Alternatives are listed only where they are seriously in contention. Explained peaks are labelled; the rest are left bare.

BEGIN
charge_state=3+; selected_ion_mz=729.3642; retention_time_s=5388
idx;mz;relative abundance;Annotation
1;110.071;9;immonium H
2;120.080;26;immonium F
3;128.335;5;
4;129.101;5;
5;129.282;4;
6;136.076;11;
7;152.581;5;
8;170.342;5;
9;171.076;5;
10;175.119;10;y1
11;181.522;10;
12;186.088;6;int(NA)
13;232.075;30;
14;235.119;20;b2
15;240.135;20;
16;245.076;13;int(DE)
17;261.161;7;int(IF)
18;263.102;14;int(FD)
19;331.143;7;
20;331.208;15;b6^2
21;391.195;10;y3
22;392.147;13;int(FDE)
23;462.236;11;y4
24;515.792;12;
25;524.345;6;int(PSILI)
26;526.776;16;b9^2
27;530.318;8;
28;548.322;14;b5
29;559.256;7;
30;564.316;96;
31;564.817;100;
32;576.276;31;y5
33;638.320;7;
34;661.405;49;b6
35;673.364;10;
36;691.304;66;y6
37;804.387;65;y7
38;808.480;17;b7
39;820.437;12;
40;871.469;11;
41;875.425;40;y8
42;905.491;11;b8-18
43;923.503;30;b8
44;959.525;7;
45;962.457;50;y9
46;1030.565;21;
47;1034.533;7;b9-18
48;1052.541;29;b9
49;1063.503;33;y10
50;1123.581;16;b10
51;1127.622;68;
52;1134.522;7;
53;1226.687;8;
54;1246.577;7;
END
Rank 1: HPSILIFDEATSALDNASER
Reliability: confident
Mods: none
Chemical formula: C94H148N26O34
Theoretical neutral mass: 2185.0651 Da
Explained intensity: 57%
Bond coverage: 15 of 19
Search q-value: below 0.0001
Protein: ATP-binding cassette transporter ABC.B1 (ABCB1, A0A125YSH6)
Position in protein: 548-567
Precursor neutral mass: 2185.071 Da
Stretches of unproven order: H1-P2, S3-L5, S18-E19

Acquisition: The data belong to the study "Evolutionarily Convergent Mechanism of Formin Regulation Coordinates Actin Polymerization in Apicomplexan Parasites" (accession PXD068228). Sampled organism(s): Toxoplasma gondii ME49. Experimental condition: strain: ME49; extract: in-gel tryptic digest. The protease here was trypsin. Recorded on Orbitrap Eclipse.